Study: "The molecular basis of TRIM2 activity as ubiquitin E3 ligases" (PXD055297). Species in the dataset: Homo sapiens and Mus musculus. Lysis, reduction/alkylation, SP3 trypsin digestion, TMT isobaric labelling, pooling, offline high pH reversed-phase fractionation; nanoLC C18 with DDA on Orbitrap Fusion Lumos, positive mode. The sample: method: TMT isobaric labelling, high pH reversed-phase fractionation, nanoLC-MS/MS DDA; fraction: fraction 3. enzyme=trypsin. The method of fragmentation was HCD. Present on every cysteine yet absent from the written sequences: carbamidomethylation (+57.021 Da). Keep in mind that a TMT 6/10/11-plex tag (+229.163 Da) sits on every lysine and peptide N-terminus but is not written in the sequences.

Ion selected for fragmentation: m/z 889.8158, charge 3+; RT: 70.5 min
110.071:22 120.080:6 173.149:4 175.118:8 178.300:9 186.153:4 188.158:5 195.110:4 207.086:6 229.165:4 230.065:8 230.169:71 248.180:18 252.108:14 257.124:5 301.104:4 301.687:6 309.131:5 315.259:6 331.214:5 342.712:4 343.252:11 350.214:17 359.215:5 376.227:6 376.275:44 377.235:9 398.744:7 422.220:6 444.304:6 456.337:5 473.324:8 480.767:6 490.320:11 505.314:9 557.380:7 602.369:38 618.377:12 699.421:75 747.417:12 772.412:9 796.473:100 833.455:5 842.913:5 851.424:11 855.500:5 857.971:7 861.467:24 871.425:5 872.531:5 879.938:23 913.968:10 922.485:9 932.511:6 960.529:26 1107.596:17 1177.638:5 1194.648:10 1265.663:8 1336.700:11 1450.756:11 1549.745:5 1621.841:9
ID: FIQENVFSAANHNGLPPPEK 99%
Chemical formula: C116[13C]8H189N29[15N]2O34 | Calculated mass: 2666.4222 Da | Bond coverage: 17 of 19 | Precursor neutral mass: 2666.426 Da | Residues the ladder does not order: S8-A9, H12-N13
What each peak is:
  110.07 imm H
  120.08 imm F
  195.11 internal-PP
  230.17 cleaved tag
  252.11 internal-NH
  257.12 internal-AAN
  301.69 y3^2
  309.13 internal-HNG
  350.21 y4^2
  376.28 y1
  377.24 b1
  398.74 y5^2
  490.32 b2
  505.31 y2
  602.37 y3
  618.38 b3
  699.42 y4
  747.42 b4
  772.41 y13-NH3^2
  796.47 y5
  842.91 b13-NH3^2
  851.42 b13^2
  861.47 b5
  871.43 b14-NH3^2
  879.94 b14^2
  960.53 b6
  1107.60 b7
  1265.66 b9
  1336.70 b10
  1450.76 b11